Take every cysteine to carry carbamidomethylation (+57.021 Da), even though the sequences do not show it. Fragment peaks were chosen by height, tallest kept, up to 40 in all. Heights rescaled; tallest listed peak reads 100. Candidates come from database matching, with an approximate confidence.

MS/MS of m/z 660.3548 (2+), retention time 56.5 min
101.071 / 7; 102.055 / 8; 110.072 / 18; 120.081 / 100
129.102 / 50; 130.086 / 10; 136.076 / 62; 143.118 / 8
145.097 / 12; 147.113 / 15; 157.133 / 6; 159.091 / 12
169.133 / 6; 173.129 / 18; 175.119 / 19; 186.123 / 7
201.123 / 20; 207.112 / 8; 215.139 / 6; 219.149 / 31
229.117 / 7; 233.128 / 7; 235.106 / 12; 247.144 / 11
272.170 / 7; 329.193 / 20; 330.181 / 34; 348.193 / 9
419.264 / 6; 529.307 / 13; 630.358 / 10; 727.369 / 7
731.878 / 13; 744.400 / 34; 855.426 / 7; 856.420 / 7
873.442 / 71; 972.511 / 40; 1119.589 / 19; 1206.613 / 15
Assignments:
  175.119 y1
  272.170 y2
  329.193 y3
  529.307 y5
  630.358 y6
  744.400 y7
  873.442 y8
  972.511 y9
  1119.589 y10
  1206.613 y11
  201.123 b2
  348.193 b3
  727.369 y7-NH3
  855.426 y8-H2O
  856.420 y8-NH3
  330.181 b3-H2O
  173.129 a2
  207.112 int. SF-CO
  219.149 int. FV-CO
  229.117 int. VE
  235.106 int. SF
  247.144 int. FV
  102.055 Imm-E
  120.081 Imm-F
Putative peptide: ISFVENTSIGPR
Reliability: 0.99
Modifications: none
Chemical formula: C58H94N16O19
Theoretical neutral mass: 1318.6881 Da
Precursor mass error: +5.2 ppm
Matched intensity: 68%
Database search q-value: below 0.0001
Precursor neutral mass: 1318.695 Da

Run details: Origin (species): Nasonia vitripennis. Protease for the digest: trypsin. Tandem mass spectra were obtained on Q Exactive HF.